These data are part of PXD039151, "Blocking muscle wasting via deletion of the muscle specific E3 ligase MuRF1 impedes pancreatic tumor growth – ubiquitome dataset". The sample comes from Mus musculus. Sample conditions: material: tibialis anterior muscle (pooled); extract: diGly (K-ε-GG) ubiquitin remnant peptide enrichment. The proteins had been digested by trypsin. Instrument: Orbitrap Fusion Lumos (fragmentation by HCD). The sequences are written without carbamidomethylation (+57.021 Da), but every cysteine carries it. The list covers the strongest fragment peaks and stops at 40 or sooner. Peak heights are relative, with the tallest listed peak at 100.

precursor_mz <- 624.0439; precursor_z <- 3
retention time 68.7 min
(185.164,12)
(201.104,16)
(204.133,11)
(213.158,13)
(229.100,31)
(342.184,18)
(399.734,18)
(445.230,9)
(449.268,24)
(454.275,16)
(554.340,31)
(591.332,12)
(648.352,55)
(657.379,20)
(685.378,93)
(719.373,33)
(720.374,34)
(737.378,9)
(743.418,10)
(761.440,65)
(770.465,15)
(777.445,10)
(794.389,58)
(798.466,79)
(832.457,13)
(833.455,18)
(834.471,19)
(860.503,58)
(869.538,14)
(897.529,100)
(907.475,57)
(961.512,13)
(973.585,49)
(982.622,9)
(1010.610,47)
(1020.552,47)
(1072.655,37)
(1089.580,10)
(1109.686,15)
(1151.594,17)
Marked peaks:
185.164  int. IV-CO
204.133  y2+
213.158  int. IV
399.734  b7++
445.230  int. LGHH
449.268  b8++
454.275  y4+
554.340  b5+
591.332  y5+
648.352  y6+
657.379  a6+
685.378  b6+
761.440  y7+
770.465  a7+
777.445  b14++
798.466  b7+
860.503  y8+
869.538  a8+
897.529  b8+
973.585  y9+
982.622  a9+
1010.610  b9+
1072.655  y10+
1109.686  b10+
Candidate sequences: {"RLLGNMIVIVLGHHLGK": "99%"}
Mass error: -1.9 ppm
Cleavages seen: 11 of 16
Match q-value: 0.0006
Measured neutral mass: 1869.110 Da